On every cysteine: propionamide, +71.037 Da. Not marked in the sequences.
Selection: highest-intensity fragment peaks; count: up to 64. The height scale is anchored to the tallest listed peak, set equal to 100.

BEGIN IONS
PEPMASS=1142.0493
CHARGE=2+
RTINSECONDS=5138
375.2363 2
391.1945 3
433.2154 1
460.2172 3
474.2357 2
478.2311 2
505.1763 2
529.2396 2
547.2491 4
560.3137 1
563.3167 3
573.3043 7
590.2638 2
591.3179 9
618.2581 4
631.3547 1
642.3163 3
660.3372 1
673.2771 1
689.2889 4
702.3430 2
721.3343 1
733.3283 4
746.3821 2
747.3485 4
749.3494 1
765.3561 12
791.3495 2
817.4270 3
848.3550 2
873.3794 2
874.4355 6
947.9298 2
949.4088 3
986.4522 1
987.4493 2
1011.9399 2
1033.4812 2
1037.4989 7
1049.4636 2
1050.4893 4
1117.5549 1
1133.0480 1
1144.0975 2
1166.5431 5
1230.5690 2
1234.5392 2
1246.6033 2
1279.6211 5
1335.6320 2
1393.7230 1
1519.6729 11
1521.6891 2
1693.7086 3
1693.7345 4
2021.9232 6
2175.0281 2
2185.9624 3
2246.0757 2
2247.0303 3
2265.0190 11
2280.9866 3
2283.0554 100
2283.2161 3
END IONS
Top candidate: NQM(+15.99)DIATTLLEYGADANAVTR
Posterior probability: 0.99
Close rivals: none found
Modified residues: oxidation on M3 | Molecular formula: C95H155N27O36S | Calculated mass: 2282.0849 Da | Intensity explained: 18% | Precursor neutral mass: 2282.084 Da | Order taken from the database: N1-D4, T7-L9, N17-A18, V19-R21
Assigned peaks: y3 375.2363, y5 560.3137, y6 631.3547, y7 746.3821, y8 817.4270, y9 874.4355, y10 1037.4989, y11 1166.5431, y12 1279.6211, b4 505.1763, b5 618.2581, b6 689.2889, b10 1117.5549, b11 1246.6033, b8-H2O 873.3794, b9-H2O 986.4522, b9-NH3 987.4493, a5 590.2638, precursor-H2O++ 1133.0480

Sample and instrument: The sample was prepared from Homo sapiens. Experimental condition: material: cerebral cortex; clinical group: chronic traumatic encephalopathy; extract: sarkosyl-insoluble fraction. Cleaved with trypsin. MS instrument: timsTOF Pro.